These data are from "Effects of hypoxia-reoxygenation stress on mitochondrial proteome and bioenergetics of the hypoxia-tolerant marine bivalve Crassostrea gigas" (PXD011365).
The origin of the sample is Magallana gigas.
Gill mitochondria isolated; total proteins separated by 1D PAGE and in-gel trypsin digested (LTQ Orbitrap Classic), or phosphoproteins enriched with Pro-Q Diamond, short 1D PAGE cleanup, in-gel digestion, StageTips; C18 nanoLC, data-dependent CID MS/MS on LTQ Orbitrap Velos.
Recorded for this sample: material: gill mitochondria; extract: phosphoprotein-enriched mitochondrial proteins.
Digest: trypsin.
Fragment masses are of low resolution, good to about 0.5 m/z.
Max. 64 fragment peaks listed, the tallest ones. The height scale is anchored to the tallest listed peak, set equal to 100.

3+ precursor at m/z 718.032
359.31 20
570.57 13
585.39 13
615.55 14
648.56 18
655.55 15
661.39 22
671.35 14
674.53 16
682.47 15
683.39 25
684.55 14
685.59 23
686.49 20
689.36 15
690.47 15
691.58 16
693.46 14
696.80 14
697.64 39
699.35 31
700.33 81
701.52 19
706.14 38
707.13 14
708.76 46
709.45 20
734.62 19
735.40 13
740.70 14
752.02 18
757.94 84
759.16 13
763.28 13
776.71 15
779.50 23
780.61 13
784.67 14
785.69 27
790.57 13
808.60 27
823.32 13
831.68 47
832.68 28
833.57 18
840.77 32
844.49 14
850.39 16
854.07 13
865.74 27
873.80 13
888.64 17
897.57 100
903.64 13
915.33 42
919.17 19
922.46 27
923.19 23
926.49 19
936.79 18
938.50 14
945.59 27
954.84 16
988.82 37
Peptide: DFNDINEASLSLFTLLDPK (probable)
Monoisotopic mass: 2151.0736 Da | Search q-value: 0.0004 | From protein: NADH dehydrogenase [ubiquinone] 1 alpha subcomplex assembly factor 3 (A0A8W8HVX4) | Protein positions: 85-103 | Species: Magallana gigas | Neutral mass: 2151.074 Da | Stretches of unproven order: D1-F2, N3-T14, D17-K19
Peak identities:
- y3, 359.31
- y5, 585.39
- b14++, 784.67
- b15++, 840.77
- y16++ or b16-H2O++, 888.64
- b16++, 897.57
- y17++, 945.59